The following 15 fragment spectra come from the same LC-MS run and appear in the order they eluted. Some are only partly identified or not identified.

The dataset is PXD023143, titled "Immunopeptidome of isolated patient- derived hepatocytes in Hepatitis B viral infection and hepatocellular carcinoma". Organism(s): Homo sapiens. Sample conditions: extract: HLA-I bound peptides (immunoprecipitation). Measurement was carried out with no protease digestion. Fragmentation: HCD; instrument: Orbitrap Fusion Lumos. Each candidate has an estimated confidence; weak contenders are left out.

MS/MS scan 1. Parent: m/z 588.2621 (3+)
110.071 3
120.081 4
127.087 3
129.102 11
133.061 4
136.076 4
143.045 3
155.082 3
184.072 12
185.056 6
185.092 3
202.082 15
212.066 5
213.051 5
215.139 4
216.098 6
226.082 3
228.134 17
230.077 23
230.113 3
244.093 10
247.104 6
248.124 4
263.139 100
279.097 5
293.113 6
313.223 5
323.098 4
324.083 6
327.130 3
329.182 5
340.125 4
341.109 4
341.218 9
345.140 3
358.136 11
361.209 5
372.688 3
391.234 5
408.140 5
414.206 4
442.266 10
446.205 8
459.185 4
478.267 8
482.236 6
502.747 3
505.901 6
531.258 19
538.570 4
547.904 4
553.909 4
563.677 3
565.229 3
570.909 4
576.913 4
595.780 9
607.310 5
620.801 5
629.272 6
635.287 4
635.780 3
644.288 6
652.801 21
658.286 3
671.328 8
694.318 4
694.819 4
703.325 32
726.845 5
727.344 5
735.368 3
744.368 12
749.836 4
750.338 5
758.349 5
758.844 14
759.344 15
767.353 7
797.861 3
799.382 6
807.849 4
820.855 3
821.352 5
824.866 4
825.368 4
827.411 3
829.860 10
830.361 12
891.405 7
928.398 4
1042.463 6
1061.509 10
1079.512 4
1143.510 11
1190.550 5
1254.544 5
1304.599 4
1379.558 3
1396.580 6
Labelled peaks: none
Match: none found

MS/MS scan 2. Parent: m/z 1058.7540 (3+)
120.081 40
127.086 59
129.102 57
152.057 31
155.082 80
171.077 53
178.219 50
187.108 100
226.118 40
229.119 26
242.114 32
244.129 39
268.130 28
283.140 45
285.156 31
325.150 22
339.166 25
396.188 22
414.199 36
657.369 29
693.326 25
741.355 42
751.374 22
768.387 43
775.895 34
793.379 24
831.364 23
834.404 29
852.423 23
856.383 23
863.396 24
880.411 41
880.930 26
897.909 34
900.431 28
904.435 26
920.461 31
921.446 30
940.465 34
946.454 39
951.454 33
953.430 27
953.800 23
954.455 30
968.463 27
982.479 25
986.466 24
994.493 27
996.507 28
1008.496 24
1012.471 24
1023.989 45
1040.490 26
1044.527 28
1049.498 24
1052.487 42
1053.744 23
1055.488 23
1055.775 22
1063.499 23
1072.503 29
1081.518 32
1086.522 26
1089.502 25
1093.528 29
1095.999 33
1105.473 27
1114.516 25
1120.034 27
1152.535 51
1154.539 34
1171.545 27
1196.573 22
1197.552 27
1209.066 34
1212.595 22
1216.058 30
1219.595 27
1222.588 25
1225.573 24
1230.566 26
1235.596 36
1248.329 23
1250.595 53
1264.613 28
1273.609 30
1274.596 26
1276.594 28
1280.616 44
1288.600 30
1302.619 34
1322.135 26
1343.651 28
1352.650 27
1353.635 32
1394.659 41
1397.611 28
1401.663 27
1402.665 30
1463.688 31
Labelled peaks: none
Match: none found

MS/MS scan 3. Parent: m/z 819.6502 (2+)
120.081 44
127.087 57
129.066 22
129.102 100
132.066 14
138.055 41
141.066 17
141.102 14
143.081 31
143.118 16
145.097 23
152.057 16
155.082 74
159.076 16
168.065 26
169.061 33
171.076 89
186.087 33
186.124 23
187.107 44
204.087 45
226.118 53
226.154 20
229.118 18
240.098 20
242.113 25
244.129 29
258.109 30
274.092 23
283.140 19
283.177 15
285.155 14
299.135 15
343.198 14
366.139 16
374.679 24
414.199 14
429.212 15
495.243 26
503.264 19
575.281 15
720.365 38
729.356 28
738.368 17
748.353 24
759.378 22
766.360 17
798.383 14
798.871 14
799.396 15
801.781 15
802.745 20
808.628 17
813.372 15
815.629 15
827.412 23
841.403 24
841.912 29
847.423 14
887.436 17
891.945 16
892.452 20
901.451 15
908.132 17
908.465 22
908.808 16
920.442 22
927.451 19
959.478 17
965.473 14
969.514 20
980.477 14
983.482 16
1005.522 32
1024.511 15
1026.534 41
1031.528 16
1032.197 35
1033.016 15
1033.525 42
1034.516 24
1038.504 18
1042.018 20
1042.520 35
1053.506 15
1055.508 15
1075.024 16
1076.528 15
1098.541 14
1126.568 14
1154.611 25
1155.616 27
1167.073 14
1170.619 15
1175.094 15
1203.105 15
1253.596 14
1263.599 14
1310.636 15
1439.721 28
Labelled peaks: none
Match: no confident match

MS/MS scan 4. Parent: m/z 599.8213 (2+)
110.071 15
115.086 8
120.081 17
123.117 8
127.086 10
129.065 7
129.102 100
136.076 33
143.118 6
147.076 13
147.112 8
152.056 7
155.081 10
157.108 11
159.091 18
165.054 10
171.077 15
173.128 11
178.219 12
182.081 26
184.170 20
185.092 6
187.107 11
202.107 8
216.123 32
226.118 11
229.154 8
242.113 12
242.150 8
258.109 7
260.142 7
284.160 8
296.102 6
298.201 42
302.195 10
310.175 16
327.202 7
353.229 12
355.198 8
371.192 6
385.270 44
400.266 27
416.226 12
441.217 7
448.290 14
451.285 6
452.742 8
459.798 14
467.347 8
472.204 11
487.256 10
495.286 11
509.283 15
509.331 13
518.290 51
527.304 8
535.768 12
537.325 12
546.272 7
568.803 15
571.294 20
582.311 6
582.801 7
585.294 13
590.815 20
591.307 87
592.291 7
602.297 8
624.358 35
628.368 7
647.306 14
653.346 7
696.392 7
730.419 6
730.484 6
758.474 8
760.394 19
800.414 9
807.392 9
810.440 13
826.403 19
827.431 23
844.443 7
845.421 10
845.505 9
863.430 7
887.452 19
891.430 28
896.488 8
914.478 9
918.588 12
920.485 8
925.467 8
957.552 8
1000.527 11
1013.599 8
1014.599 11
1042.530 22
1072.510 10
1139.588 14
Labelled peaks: none
Match: unknown
Part of the spectrum fits: KM[+15.9949]LEEIMKY [z=2] - 182.08 = y1+ | 310.18 = y2+ | 441.22 = y3+ | 647.31 = b5+ | 760.39 = b6+ | 891.43 = b7+ | 925.47 = y7+ | 1072.51 = y8+

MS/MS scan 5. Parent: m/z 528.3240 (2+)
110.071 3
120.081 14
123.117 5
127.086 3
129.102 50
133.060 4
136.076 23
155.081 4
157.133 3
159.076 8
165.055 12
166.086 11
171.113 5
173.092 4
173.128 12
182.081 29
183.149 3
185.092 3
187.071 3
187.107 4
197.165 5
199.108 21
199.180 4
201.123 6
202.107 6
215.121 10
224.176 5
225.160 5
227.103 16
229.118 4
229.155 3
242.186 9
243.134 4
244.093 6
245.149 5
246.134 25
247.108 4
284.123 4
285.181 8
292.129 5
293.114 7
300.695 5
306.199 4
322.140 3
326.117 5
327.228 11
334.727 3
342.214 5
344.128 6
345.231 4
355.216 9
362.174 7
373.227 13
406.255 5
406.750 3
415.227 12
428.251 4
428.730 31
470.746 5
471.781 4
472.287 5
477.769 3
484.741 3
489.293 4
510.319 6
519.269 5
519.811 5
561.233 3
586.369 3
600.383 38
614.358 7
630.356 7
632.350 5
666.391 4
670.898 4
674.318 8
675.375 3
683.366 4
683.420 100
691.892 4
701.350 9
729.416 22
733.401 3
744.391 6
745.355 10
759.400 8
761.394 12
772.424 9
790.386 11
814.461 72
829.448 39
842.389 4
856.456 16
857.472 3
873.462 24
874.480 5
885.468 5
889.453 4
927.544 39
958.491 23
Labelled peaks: 224.18 = b2-H2O+ | 225.16 = b2-NH3+ | 242.19 = b2+ | 243.13 = y2-NH3+ | 342.21 = y6++ | 345.23 = a3+ | 355.22 = b3-H2O+ | 373.23 = b3+ | 519.81 = precursor-NH3++ | 586.37 = y5+ | 666.39 = y6-NH3+ | 683.42 = y6+ | 814.46 = y7+ | 927.54 = y8+
Match: KLMPGRIQL (90%)
Theoretical neutral mass: 1054.6321 Da

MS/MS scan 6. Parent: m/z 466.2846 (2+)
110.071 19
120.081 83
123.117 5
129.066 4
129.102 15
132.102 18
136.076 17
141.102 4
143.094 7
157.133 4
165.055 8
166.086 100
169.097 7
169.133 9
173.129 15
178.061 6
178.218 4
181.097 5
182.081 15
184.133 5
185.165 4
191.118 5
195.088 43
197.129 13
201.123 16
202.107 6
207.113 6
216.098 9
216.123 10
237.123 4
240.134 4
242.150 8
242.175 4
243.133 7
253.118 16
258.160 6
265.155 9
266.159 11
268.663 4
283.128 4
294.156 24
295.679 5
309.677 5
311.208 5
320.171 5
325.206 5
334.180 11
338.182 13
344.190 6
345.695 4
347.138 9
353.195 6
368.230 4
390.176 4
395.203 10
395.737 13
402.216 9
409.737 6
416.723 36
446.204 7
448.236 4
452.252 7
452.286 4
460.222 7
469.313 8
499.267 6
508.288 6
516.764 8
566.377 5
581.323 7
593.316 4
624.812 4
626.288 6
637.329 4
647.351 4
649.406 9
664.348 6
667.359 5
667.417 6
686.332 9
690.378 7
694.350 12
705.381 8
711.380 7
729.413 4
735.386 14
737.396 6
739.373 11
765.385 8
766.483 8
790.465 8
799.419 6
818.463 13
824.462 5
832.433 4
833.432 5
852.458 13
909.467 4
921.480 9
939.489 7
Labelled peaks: 120.08 = imm. F | 166.09 = y1+ | 265.16 = y2+ | 325.21 = b6-H2O++ | 452.29 = b4-NH3+ | 469.31 = b4+ | 649.41 = b6-H2O+ | 667.42 = b6+ | 766.48 = b7+
Match: KVLQPTVF (55%)

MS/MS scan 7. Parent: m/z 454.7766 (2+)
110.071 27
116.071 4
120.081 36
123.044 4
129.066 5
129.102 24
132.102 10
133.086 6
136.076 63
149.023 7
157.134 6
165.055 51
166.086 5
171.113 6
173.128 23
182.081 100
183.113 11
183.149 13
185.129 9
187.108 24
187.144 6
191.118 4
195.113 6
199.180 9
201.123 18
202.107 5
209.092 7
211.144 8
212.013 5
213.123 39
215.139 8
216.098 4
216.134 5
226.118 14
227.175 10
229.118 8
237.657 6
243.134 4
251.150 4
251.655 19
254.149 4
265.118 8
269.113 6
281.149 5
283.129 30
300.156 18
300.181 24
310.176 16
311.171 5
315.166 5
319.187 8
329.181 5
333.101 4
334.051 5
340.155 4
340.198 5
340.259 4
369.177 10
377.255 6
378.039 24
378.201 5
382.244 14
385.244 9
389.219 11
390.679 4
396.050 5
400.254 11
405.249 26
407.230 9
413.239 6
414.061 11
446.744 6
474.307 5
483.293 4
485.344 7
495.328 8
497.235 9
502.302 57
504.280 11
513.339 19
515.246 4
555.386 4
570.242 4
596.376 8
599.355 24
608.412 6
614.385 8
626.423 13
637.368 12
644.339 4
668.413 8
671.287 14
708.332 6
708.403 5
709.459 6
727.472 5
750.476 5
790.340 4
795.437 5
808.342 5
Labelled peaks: 136.08 = imm. Y | 182.08 = y1+ | 265.12 = y2-H2O+ | 283.13 = y2+ | 340.26 = int LLL | 378.20 = y3-H2O+ | 382.24 = b4-H2O+ | 400.25 = b4+ | 485.34 = a5+ | 495.33 = b5-H2O+ | 513.34 = b5+ | 608.41 = b6-H2O+ | 626.42 = b6+ | 709.46 = b7-H2O+ | 727.47 = b7+ | 750.48 = y6+
Match: ASKLLLTY (90%)
Theoretical neutral mass: 907.5379 Da

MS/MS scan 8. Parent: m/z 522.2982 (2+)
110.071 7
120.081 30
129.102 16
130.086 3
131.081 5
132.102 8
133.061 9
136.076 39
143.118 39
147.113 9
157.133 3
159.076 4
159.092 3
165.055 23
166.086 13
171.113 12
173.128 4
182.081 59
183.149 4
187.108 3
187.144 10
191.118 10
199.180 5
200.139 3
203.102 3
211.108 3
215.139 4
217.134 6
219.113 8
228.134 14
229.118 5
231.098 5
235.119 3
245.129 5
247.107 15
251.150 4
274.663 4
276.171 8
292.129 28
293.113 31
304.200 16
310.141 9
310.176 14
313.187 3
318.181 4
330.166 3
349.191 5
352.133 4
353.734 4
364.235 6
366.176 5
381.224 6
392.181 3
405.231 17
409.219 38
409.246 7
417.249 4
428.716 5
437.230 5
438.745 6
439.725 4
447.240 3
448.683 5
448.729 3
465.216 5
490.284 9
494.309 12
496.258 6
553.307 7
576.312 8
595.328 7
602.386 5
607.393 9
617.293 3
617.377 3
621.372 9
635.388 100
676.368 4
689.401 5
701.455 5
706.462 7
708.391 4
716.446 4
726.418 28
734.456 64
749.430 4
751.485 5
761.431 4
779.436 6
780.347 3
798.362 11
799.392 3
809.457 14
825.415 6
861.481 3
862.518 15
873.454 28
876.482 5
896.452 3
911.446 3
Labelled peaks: 110.07 = imm. H | 131.08 = a2+ | 136.08 = imm. Y | 159.08 = b2+ | 182.08 = y1+ | 292.13 = y2-H2O+ | 293.11 = y2-NH3+ | 310.14 = y2+ | 364.24 = int LHI | 381.22 = a4+ | 392.18 = y3-NH3+ | 409.22 = b4+ | 607.39 = a6+ | 617.38 = b6-H2O+ | 635.39 = b6+ | 706.46 = a7+ | 716.45 = b7-H2O+ | 734.46 = b7+ | 862.52 = b8+
Match: SALHIIVQY (85%)
Theoretical neutral mass: 1042.5811 Da

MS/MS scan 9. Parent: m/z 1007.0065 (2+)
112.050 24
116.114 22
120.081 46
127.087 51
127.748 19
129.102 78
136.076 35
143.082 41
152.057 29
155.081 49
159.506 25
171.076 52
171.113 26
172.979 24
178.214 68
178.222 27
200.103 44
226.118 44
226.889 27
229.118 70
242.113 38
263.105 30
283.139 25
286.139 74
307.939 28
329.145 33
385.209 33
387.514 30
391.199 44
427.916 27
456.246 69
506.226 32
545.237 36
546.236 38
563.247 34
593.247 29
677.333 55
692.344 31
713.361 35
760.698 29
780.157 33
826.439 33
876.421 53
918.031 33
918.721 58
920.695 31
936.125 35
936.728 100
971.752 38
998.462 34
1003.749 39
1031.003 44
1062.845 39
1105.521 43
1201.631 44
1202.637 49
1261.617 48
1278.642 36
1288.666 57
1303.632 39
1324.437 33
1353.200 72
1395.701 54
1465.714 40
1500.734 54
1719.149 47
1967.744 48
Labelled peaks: none
Match: not identified

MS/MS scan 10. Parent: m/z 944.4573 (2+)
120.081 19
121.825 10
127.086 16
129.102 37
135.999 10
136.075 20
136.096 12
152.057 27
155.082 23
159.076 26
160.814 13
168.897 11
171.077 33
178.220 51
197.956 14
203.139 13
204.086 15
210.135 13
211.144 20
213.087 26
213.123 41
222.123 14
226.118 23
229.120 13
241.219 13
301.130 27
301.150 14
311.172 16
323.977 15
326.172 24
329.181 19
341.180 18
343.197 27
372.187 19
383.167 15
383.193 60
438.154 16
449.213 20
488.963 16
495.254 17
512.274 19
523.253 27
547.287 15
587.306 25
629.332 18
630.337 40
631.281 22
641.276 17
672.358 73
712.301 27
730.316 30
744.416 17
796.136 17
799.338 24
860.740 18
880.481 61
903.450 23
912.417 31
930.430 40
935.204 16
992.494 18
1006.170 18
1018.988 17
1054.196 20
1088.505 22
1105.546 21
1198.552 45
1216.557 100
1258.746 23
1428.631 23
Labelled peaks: 136.08 = imm. Y | 203.14 = y2+ | 301.13 = b2+ | 326.17 = int PDL | 329.18 = y4-H2O+ | 383.19 = int PDLG | 641.28 = b6-H2O+ | 672.36 = y7+ | 712.30 = b7-H2O+ | 730.32 = b7+ | 799.34 = b8-H2O+ | 912.42 = b9-H2O+ | 930.43 = b9+ | 1088.51 = b11+ | 1198.55 = b12-H2O+ | 1216.56 = b12+ | 1428.63 = b14+
Match: YHGDSVASLGTQPDLGSAL (90%)
Theoretical neutral mass: 1886.9010 Da

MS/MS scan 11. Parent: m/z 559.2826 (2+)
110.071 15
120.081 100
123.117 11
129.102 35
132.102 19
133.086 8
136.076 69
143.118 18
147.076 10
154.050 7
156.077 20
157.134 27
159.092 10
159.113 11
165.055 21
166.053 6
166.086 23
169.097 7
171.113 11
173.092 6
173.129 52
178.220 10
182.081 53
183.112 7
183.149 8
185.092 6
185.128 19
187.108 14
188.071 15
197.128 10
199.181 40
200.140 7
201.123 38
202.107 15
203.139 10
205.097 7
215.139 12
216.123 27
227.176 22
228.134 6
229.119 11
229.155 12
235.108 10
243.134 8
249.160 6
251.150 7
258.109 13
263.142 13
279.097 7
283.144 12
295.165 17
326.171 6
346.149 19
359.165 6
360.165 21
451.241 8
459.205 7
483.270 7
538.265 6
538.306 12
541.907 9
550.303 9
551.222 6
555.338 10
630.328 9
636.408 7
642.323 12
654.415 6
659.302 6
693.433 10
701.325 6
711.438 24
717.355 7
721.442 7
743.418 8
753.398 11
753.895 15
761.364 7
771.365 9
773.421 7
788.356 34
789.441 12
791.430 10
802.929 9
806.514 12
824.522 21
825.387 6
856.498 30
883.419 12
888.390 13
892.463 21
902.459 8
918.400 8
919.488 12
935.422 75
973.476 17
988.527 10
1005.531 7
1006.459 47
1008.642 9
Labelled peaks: none
Match: none found

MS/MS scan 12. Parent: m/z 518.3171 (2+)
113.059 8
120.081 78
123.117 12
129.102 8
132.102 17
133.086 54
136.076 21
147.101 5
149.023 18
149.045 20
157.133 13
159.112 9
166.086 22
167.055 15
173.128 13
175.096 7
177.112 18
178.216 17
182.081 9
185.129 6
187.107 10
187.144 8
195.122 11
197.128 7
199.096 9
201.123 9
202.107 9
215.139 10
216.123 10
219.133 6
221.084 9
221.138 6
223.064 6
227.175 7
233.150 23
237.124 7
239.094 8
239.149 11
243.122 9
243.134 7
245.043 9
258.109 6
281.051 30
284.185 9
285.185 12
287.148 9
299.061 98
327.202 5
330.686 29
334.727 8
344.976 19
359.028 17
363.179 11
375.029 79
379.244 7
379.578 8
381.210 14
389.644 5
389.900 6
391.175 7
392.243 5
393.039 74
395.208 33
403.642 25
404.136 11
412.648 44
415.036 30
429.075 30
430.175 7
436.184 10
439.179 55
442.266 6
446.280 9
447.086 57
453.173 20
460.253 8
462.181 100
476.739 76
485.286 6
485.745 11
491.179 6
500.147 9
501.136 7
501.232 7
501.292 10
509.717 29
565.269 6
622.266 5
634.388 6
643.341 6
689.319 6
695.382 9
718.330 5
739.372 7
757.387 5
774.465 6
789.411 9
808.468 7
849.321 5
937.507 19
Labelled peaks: none
Match: no reliable match

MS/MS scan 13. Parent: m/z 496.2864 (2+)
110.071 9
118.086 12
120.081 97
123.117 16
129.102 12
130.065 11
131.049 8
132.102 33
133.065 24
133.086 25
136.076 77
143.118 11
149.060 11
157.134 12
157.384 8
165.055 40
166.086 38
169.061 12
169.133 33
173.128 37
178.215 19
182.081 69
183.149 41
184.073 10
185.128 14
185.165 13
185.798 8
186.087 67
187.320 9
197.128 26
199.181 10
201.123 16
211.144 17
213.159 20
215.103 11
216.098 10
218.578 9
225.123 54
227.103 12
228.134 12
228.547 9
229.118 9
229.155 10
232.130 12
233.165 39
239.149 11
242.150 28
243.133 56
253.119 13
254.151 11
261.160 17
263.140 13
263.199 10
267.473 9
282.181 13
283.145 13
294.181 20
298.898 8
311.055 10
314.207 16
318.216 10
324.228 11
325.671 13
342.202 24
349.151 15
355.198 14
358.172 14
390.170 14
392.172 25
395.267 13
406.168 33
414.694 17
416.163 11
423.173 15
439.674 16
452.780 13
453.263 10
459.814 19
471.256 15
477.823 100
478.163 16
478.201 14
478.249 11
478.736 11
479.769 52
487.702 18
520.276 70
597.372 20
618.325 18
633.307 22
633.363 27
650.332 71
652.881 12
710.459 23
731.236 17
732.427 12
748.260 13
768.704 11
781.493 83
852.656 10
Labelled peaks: 120.08 = imm. F | 132.10 = y1+ | 211.14 = y2-H2O+ | 229.16 = y2+ | 243.13 = b5-H2O++ | 324.23 = y3-H2O+ | 325.67 = b6++ | 633.31 = b6-NH3+ | 633.36 = y6+ | 650.33 = b6+ | 732.43 = y7+
Match: KMVSGFIPL (65%)

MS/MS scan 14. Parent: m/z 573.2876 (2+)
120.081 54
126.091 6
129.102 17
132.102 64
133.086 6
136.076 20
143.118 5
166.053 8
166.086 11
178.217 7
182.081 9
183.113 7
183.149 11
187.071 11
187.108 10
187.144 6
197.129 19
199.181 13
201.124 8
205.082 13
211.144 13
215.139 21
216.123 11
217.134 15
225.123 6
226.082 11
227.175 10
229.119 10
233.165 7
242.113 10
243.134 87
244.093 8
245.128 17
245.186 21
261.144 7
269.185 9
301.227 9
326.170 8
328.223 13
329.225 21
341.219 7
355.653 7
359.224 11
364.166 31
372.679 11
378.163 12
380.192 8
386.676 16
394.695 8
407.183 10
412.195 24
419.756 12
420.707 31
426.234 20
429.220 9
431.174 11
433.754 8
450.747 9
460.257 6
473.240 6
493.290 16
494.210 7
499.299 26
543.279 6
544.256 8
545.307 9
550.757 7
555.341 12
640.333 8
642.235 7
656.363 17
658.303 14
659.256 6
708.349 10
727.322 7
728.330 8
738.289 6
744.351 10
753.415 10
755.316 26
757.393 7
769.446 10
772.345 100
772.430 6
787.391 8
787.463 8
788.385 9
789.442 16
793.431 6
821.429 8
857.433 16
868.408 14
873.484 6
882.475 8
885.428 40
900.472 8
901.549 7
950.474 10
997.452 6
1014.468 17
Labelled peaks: 132.10 = y1+ | 183.15 = a2+ | 211.14 = b2+ | 243.13 = y2-H2O+ | 261.14 = y2+ | 431.17 = int PWM[+15.9949] | 544.26 = b4+ | 658.30 = b5+ | 659.26 = int PWM[+15.9949]NN | 708.35 = b6-CH4SO+ | 744.35 = a6+ | 755.32 = b6-NH3+ | 772.35 = b6+ | 821.43 = b7-CH4SO+ | 857.43 = a7+ | 868.41 = b7-NH3+ | 885.43 = b7+ | 950.47 = b8-CH4SO+ | 997.45 = b8-NH3+ | 1014.47 = b8+
Match: LPWM[+15.9949]NNIEL (95%)
Theoretical neutral mass: 1144.5587 Da

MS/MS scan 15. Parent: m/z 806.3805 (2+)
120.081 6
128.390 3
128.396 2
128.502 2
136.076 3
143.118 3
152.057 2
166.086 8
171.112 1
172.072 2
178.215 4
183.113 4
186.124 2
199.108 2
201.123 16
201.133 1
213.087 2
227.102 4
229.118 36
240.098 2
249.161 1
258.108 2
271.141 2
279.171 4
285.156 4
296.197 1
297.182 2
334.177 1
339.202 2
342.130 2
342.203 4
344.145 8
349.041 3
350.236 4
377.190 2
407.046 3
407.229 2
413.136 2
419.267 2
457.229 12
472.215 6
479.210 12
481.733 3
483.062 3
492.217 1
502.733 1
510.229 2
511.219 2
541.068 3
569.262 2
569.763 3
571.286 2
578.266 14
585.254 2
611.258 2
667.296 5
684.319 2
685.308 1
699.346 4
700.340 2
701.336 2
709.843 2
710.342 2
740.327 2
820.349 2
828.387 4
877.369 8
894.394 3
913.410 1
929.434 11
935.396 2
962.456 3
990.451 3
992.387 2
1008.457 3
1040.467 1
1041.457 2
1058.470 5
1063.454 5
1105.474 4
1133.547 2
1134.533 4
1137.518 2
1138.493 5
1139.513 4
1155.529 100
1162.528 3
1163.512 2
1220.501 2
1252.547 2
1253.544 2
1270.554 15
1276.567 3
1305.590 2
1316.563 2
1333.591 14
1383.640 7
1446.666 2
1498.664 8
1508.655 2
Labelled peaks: 120.08 = imm. F | 166.09 = y1+ | 201.12 = a2+ | 229.12 = b2+ | 279.17 = y2+ | 342.20 = b3+ | 344.15 = int DLD | 457.23 = b4+ | 569.26 = y9-H2O++ | 569.76 = y9-NH3++ | 578.27 = y9++ | 667.30 = b11++ | 1137.52 = y9-H2O+ | 1138.49 = y9-NH3+ | 1155.53 = y9+ | 1252.55 = y10-H2O+ | 1253.54 = y10-NH3+ | 1270.55 = y10+ | 1305.59 = a11+ | 1316.56 = b11-NH3+ | 1333.59 = b11+ | 1383.64 = y11+ | 1446.67 = b12+ | 1498.66 = y12+
Match: IDLDM[+15.9949]FKDHCVLF (95%)
Theoretical neutral mass: 1610.7473 Da